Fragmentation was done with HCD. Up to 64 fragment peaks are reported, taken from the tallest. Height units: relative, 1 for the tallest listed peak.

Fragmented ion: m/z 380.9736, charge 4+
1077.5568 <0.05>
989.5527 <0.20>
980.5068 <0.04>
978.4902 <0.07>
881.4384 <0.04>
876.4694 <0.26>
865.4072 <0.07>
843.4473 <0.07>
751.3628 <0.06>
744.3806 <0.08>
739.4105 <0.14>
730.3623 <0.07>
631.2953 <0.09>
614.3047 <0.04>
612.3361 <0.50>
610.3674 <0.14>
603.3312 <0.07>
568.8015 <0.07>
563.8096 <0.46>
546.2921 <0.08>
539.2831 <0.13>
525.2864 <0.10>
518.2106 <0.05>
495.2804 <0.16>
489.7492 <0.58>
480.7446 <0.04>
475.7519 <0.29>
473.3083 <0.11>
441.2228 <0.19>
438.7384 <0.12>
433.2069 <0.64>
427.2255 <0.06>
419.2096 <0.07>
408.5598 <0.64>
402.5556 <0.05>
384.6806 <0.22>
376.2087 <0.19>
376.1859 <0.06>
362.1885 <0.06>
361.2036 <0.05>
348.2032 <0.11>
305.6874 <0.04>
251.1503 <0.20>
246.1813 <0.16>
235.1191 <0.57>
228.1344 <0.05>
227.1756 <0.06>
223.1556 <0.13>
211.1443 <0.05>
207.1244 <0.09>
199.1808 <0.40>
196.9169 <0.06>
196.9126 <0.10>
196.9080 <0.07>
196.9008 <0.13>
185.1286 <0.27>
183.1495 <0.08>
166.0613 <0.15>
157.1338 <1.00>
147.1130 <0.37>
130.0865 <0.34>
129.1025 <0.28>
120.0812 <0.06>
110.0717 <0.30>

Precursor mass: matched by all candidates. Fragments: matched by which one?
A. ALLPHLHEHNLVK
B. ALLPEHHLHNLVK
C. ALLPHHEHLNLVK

A (ALLPHLHEHNLVK). Matching b and y ions: 15 for A, 10 for B and 10 for C.

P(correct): 0.99
Explained peaks:
m/z 110.0717: imm H
m/z 129.1025: y1-H2O
m/z 130.0865: y1-NH3
m/z 147.1130: y1
m/z 157.1338: a2
m/z 183.1495: internal-LP-CO
m/z 185.1286: b2
m/z 199.1808: internal-LL-CO
m/z 207.1244: internal-PH-CO
m/z 211.1443: internal-LP
m/z 223.1556: internal-HL-CO
m/z 227.1756: internal-LL
m/z 228.1344: internal-NL
m/z 235.1191: internal-PH
m/z 246.1813: y2
m/z 251.1503: internal-HL
m/z 305.6874: y5^2
m/z 348.2032: internal-LPH
m/z 361.2036: y6-H2O^2
m/z 376.2087: y9^3
m/z 408.5598: y10^3
m/z 438.7384: y7^2
m/z 473.3083: y4
m/z 495.2804: y8^2
m/z 518.2106: internal-HEHN
m/z 563.8096: y9^2
m/z 603.3312: y10-H2O^2
m/z 610.3674: y5
m/z 612.3361: y10^2
m/z 614.3047: internal-PHLHE
m/z 739.4105: y6
m/z 751.3628: internal-PHLHEH
m/z 876.4694: y7
m/z 989.5527: y8